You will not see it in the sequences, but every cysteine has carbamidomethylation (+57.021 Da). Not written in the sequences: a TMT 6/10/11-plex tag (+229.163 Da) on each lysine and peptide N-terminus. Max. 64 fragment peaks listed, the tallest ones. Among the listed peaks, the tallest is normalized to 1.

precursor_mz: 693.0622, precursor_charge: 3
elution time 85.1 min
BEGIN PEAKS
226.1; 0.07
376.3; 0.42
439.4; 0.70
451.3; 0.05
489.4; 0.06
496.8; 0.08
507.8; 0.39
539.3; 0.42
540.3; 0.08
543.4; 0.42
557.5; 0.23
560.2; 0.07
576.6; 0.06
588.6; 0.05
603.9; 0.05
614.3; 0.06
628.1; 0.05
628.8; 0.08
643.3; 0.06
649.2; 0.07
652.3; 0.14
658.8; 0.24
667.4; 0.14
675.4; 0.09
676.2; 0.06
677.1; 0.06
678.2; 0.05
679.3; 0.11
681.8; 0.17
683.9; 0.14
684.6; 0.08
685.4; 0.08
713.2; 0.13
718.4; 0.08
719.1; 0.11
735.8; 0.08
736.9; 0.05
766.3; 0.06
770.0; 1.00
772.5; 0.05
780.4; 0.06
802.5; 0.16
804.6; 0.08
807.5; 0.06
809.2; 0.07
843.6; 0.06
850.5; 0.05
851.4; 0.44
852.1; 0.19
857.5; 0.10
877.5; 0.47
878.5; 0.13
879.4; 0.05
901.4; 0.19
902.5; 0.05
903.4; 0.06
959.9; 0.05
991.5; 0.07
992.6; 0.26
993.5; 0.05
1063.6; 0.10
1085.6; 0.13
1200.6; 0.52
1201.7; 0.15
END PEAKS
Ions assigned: {"y1 +K": 376.3, "y2 +Y": 539.3, "y3 +L": 652.3, "y5 +PQ": 877.5, "y5 2+": 439.4, "y6 +D": 992.6, "y6 2+": 496.8, "y7 +A": 1063.6, "b4": 614.3, "b5 +A": 685.4, "b6 +S": 772.5, "b7 +E": 901.4, "b7 2+": 451.3, "b8 2+ +L": 507.8, "b9 +A": 1085.6, "b9 2+": 543.4, "b10 +D": 1200.6, "b11 2+ +P": 649.2, "b12 2+ +Q": 713.2, "b13 2+ +L": 770.0, "b14 2+ +Y": 851.4, "b5-H2O": 667.4, "y2 isotope": 540.3, "y5 isotope": 878.5, "b7 isotope": 902.5, "y6 isotope": 993.5, "b10 isotope": 1201.7}
Hits:
#1 DGVLASELADPQLYK [very strong]
Modified residues: only the fixed ones
Organism: Escherichia coli
Observed mass: 2076.165 Da
Residues the ladder does not order: D1-L4

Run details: In terms of species, the sample is from Escherichia coli. Sample conditions: strain: DH5-alpha; material: cell lysate digest; medium: LB broth. Enzyme: trypsin. How were the spectra acquired? On Orbitrap Fusion, using CID. Expect fragment mass errors of up to 0.5 m/z.